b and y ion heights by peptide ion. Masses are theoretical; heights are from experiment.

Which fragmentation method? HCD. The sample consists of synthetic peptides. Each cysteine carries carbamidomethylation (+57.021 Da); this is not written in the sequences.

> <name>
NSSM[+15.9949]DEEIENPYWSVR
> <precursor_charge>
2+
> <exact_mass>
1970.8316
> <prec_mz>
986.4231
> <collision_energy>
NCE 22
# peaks
[175.119,21] = y1, [202.082,6] = b2, [274.187,10] = y2
[289.114,3] = b3, [361.219,68] = y3, [436.150,8] = b4
[547.299,29] = y4, [551.177,10] = b5, [680.219,13] = b6
[710.362,6] = y5, [807.415,100] = y6, [809.262,22] = b7
[842.370,5] = y13++, [885.886,16] = y14++, [921.458,56] = y7
[922.346,12] = b8, [929.402,5] = y15++, [1050.500,55] = y8
[1163.584,27] = y9, [1165.431,23] = b10, [1262.484,2] = b11
[1292.627,17] = y10, [1421.670,7] = y11, [1425.547,5] = b12
[1536.697,9] = y12, [1611.627,8] = b13, [1683.732,2] = y13
[1797.727,1] = b15

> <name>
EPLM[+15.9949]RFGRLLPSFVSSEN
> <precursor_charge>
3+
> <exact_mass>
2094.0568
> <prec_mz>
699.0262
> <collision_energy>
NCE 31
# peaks
[133.061,100] = y1, [262.103,13] = y2, [349.135,10] = y3
[436.167,9] = y4, [535.236,2] = y5, [558.803,1] = b9++
[615.345,7] = b10++, [707.387,12] = b12++, [780.921,53] = b13++
[830.456,42] = b14++, [873.972,26] = b15++, [878.446,2] = y15++
[917.488,28] = b16++, [934.988,2] = y16++, [982.009,50] = b17++
[983.514,7] = y17++

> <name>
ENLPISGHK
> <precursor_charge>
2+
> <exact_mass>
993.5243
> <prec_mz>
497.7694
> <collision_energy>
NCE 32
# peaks
[147.113,4] = y1, [244.093,52] = b2, [284.172,6] = y2
[319.685,22] = y6++, [341.193,6] = y3, [357.177,4] = b3
[376.227,3] = y7++, [428.225,22] = y4, [541.309,12] = y5
[638.362,100] = y6, [751.446,12] = y7

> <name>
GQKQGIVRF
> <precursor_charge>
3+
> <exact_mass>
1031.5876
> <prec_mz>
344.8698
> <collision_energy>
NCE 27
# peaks
[166.086,2] = y1, [186.087,6] = b2, [211.132,2] = y3++
[267.674,1] = y4++, [314.182,4] = b3, [322.187,17] = y2
[421.256,100] = y3, [424.261,13] = y7++, [442.241,3] = b4
[499.262,7] = b5, [534.340,9] = y4, [591.361,24] = y5
[719.420,12] = y6

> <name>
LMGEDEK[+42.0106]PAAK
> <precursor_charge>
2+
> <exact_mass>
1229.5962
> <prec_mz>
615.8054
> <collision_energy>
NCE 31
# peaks
[147.113,11] = y1, [245.132,21] = b2, [289.187,3] = y3
[302.153,9] = b3, [386.240,85] = y4, [431.196,2] = b4
[556.345,18] = y5, [559.263,7] = y10++, [685.388,14] = y6
[800.415,26] = y7, [929.457,8] = y8, [986.479,100] = y9
[1117.519,13] = y10

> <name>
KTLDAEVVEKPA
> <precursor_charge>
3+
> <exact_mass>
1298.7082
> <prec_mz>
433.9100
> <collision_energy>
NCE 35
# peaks
[187.108,100] = y2, [230.150,4] = b2, [272.160,12] = y5++
[315.203,33] = y3, [343.234,7] = b3, [444.245,31] = y4
[458.261,23] = b4, [529.298,34] = b5, [543.314,35] = y5
[642.382,6] = y6, [658.341,53] = b6, [757.409,13] = b7

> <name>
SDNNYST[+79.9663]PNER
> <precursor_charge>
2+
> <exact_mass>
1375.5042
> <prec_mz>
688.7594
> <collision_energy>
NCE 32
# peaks
[175.119,10] = y1, [203.066,12] = b2, [304.162,5] = y2
[317.109,7] = b3, [392.155,5] = y6++, [418.204,4] = y3
[431.152,20] = b4, [473.687,2] = y7++, [515.257,100] = y4
[594.215,16] = b5, [696.271,5] = y5, [783.303,43] = y6
[946.367,19] = y7, [1060.410,9] = y8

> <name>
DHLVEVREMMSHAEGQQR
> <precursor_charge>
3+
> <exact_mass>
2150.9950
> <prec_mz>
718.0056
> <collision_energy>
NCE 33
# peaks
[175.119,32] = y1, [253.093,100] = b2, [303.178,4] = y2
[366.177,32] = b3, [413.202,10] = y7++, [425.233,2] = b7++
[431.236,2] = y3, [456.718,3] = y8++, [465.246,4] = b4
[488.258,13] = y4, [555.274,2] = b9++, [594.288,4] = b5
[617.300,16] = y5, [688.337,23] = y6, [693.357,3] = b6
[730.330,2] = y12++, [768.358,5] = b13++, [779.864,31] = y13++
[825.396,9] = y7, [844.386,27] = y14++, [849.458,9] = b7
[893.920,78] = y15++, [912.428,9] = y8, [950.462,78] = y16++
[1327.613,4] = b11

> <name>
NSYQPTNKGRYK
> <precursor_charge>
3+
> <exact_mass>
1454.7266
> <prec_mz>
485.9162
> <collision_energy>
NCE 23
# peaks
[202.082,19] = b2, [365.146,5] = b3, [482.272,58] = y8++
[493.204,2] = b4, [523.299,2] = y4, [546.301,25] = y9++
[627.833,100] = y10++, [671.349,51] = y11++, [963.537,5] = y8

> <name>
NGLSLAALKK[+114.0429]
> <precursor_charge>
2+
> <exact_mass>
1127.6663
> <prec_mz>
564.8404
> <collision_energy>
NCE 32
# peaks
[172.072,52] = b2, [261.156,16] = y1, [285.156,58] = b3
[372.188,12] = b4, [389.251,44] = y2, [485.272,1] = b5
[502.335,27] = y3, [507.819,2] = y9++, [573.372,41] = y4
[644.409,74] = y5, [740.430,1] = b8, [757.493,33] = y6
[844.525,100] = y7, [957.609,5] = y8, [1014.631,3] = y9

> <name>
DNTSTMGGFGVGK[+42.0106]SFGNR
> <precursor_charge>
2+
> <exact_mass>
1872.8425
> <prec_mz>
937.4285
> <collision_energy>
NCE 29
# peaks
[175.119,5] = y1, [230.077,22] = b2, [331.125,14] = b3
[346.183,14] = y3, [493.252,12] = y4, [580.284,34] = y5
[678.330,3] = y13++, [750.389,5] = y6, [807.411,68] = y7
[906.479,20] = y8, [963.501,65] = y9, [1110.569,26] = y10
[1167.591,33] = y11, [1224.612,100] = y12, [1355.652,40] = y13
[1456.700,20] = y14, [1543.732,12] = y15